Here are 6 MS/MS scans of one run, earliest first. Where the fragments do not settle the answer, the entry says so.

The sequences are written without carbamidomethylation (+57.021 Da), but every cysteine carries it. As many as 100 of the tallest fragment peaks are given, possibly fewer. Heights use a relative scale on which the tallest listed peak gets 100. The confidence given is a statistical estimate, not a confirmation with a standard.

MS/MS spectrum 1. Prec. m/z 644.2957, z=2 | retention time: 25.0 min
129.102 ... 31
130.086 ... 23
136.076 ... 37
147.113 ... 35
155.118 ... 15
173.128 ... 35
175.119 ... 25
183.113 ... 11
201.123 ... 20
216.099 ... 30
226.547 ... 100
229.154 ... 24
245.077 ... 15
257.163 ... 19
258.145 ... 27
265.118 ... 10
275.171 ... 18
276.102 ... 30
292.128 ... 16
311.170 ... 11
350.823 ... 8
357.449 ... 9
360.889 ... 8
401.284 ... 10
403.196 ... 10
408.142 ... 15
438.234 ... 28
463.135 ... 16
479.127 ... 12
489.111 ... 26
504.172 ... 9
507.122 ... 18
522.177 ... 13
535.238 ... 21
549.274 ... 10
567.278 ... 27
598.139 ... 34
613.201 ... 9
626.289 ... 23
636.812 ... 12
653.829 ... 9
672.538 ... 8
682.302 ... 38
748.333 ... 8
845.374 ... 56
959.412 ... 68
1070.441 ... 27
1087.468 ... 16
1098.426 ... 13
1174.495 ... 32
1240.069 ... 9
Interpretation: unknown
Precursor neutral mass: 1286.577 Da

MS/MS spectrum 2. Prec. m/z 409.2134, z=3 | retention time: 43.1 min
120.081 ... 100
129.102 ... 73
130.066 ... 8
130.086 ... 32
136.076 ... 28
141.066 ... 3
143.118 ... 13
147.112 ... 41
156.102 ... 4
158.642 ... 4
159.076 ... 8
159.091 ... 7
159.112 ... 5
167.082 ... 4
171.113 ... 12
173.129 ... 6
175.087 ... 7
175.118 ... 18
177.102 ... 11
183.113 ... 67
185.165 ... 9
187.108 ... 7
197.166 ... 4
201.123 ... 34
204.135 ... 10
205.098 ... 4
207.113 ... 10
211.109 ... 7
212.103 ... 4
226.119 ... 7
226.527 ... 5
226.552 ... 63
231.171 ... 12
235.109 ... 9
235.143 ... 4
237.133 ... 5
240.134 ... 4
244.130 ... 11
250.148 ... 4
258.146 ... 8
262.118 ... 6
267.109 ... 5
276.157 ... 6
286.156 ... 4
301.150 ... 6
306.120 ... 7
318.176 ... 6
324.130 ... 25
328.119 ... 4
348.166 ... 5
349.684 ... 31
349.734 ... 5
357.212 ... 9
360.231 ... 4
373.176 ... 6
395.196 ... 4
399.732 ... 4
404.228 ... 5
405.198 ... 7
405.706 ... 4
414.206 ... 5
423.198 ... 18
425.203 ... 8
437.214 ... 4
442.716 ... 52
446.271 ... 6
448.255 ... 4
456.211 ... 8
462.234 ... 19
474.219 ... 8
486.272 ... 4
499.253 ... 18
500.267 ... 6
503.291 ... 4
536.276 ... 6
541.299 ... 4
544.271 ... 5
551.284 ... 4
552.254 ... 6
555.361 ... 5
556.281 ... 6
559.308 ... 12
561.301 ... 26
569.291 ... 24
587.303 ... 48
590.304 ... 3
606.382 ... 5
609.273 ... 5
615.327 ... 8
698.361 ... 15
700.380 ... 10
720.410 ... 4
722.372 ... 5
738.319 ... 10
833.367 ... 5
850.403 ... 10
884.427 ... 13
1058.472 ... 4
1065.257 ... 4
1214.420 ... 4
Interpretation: EVLGEHVWEK
Confidence: very high, 99%
Molecular formula: C56H84N14O17
Precursor mass error: +3.7 ppm
Cleavages seen: 8 of 9
Precursor neutral mass: 1224.618 Da
Order not shown by the fragments: E1-V2
What each peak is: 129.10: y1-H2O, 442.72: y7 2+, 147.11: y1, 201.12: a2, 130.09: y1-NH3, 349.68: y5 2+, 561.30: y4, 324.13: int. GEH, 462.23: y3, 499.25: y8 2+, 423.20: int. GEHV, 698.36: y5, 884.43: y7, 130.07: y2-NH3 2+, 258.15: y2-H2O, 405.20: y6-H2O 2+, 211.11: b2-H2O, 306.12: int. GEH-H2O, 159.09: Imm-W, 276.16: y2, 552.25: int. EHVW, 414.21: y6 2+, 544.27: y4-NH3, 437.21: int. LGEH

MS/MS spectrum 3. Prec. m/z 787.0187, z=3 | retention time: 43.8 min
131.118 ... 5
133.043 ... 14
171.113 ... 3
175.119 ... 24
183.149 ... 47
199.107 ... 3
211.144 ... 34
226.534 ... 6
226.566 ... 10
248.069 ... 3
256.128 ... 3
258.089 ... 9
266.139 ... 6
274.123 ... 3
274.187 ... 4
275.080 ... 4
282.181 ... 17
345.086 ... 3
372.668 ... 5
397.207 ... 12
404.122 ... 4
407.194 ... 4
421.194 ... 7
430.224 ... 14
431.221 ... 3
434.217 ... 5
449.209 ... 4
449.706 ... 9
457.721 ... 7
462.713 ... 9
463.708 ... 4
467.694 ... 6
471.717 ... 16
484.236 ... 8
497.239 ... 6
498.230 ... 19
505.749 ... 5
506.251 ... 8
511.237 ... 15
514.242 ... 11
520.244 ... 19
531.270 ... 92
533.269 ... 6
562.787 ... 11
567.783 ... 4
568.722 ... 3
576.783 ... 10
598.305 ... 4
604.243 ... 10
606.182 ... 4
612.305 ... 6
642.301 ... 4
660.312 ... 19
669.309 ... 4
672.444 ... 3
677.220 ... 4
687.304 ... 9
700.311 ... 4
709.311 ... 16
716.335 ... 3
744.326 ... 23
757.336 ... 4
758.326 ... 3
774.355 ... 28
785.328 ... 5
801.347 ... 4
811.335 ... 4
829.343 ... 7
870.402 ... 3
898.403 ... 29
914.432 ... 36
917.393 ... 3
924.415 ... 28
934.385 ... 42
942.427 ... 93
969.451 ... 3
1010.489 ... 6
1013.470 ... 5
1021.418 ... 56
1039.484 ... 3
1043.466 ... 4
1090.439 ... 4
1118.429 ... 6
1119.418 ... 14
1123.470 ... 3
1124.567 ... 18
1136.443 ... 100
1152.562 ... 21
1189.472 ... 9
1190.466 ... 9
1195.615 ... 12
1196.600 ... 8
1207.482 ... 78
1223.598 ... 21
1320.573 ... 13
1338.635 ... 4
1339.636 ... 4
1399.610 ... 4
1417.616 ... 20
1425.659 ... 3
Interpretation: no reliable match
Precursor neutral mass: 2358.034 Da

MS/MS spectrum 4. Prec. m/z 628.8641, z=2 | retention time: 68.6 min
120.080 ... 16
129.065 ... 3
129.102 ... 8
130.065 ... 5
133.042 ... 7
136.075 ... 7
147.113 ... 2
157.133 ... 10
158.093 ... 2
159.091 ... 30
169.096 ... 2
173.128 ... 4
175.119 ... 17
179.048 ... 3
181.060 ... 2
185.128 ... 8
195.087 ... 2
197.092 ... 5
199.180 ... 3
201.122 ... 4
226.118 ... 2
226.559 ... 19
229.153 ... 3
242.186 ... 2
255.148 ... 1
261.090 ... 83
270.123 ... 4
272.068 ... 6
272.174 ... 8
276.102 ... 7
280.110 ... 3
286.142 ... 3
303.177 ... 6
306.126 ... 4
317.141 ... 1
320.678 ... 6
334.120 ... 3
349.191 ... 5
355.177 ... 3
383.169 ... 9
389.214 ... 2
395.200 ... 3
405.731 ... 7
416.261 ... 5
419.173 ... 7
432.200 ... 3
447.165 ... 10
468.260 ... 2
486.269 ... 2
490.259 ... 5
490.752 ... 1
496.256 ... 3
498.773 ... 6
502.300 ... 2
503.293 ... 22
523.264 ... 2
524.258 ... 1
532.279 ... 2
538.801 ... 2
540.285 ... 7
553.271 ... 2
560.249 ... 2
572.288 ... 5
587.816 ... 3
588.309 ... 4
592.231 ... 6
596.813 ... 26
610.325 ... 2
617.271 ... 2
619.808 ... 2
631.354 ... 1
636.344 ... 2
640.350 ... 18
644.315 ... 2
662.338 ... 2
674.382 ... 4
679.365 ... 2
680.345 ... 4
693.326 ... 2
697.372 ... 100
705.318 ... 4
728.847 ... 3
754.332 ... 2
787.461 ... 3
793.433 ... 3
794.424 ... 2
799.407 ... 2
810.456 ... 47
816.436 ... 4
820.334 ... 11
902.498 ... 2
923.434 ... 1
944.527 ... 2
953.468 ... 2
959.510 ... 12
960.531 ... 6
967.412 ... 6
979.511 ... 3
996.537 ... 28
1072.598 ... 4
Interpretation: ALIGDIAQNTLK
Confidence: high, 85%
Could also be: other (very low, 15%)
Molecular formula: C55H97N15O18
Precursor mass error: +0.0 ppm
Cleavages seen: 6 of 11
Precursor neutral mass: 1255.714 Da
Order not shown by the fragments: A1-L2, A7-L11
What each peak is: 959.51: y9, 157.13: a2, 129.10: y1-H2O, 185.13: b2, 1072.60: y10, 674.38: y6, 787.46: y7, 979.51: b10-H2O, 147.11: y1, 242.19: y2-H2O, 902.50: y8

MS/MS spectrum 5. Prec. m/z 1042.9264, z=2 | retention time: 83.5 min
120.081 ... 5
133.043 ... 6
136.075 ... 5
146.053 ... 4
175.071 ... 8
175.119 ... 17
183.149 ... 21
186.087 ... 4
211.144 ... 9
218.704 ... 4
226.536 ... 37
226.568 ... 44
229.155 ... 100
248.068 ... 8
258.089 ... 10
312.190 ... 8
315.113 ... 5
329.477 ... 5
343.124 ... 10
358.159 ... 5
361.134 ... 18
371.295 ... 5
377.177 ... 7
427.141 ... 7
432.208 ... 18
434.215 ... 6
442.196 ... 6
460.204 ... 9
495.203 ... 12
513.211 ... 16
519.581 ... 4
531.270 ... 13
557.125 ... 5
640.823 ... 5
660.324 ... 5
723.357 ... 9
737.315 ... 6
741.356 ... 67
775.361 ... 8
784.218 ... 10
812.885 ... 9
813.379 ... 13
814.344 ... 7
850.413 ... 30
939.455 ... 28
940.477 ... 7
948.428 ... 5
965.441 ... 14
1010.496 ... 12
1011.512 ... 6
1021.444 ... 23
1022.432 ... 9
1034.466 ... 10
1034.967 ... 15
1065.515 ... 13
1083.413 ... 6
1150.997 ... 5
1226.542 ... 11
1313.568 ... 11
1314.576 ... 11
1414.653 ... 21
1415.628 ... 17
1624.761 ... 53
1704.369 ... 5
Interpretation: no reliable match
Precursor neutral mass: 2083.838 Da

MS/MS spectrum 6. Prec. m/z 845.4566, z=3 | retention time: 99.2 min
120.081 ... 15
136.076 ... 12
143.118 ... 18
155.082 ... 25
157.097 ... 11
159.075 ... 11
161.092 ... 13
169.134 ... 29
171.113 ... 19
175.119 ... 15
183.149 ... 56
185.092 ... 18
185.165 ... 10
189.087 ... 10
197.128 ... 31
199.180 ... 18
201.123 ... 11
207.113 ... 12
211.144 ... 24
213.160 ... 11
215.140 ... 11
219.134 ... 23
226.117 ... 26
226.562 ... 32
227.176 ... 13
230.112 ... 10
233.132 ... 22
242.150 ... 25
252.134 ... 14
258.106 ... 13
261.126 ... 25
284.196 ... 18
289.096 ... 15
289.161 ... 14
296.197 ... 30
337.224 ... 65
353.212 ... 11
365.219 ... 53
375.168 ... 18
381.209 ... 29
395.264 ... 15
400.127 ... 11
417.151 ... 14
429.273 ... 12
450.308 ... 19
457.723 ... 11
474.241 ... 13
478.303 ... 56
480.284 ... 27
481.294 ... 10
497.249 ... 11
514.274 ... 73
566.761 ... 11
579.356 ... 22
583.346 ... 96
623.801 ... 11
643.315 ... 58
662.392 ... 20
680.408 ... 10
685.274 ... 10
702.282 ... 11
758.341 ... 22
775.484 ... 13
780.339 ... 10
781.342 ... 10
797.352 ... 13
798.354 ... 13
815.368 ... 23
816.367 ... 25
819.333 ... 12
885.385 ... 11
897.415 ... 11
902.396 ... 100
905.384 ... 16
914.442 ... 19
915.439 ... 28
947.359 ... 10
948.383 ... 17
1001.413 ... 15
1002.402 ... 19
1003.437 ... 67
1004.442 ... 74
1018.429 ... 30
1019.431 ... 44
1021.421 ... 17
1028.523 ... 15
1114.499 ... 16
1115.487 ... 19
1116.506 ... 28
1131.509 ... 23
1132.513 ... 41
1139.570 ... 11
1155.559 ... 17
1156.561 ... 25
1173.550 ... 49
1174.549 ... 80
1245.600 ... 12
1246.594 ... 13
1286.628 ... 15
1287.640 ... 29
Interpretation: unidentified
Precursor neutral mass: 2533.348 Da

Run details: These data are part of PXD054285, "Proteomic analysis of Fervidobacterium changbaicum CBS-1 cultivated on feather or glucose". The sample was prepared from Fervidobacterium changbaicum. Recorded for this sample: strain: CBS-1; genome: CP026721. Enzyme used for proteolysis: trypsin. Acquisition was done on Orbitrap Exploris 480.